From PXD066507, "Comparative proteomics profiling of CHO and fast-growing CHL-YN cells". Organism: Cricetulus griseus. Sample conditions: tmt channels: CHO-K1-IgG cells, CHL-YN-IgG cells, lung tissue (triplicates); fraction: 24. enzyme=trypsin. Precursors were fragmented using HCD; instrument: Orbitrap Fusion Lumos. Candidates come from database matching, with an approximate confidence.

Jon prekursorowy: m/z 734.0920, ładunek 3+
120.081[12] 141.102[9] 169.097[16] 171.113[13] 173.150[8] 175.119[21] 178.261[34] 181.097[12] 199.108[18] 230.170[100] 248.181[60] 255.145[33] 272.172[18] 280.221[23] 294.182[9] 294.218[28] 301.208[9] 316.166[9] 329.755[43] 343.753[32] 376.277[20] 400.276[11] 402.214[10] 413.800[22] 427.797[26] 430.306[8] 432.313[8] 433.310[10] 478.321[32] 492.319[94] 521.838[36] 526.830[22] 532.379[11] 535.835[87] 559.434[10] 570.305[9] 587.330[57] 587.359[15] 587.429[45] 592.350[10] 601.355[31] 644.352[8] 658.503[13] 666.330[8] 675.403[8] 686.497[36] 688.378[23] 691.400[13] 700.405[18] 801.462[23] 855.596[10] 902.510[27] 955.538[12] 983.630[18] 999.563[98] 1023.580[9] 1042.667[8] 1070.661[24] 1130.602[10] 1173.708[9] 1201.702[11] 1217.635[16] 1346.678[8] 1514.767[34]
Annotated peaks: y1 = 175.119, y2 = 272.172, y5 = 587.330, y6 = 688.378, y7 = 801.462, y8 = 902.510, y9 = 999.563, y10 = 1130.602, y11 = 1217.635, y12 = 1346.678, y14 = 1514.767, b1 = 587.429, b1 2+ = 294.218, b2 = 686.497, b2 2+ = 343.753, b4 2+ = 427.797, b5 = 983.630, b5 2+ = 492.319, b6 = 1070.661, b6 2+ = 535.835, b7 = 1201.702, b7 2+ = 601.355, b9 2+ = 700.405, y2-NH3 = 255.145, y3-NH3 = 402.214, y5-NH3 = 570.305, b6-H2O 2+ = 526.830, b7-H2O 2+ = 592.350, b9-H2O 2+ = 691.400, a1 = 559.434, a2 = 658.503, a6 = 1042.667, a7 = 1173.708, internal PA-CO = 141.102, internal PA = 169.097, internal PT-CO = 171.113, internal PT-H2O = 181.097, internal PT = 199.108, internal PAF = 316.166, Imm-F = 120.081, intact tag = 230.170
First choice: [+229.1629]-K[+229.1629]VPAESMPTLTPAFPR, 99%
Modified residues: a TMT 6/10/11-plex tag on the N-terminus and a TMT 6/10/11-plex tag on K1; Monoisotopic mass: 2199.2491 Da; Mass error: +2.3 ppm; Cleavages seen: 12 of 15; Order not fixed by the main ion series: P3-A4, P12-F14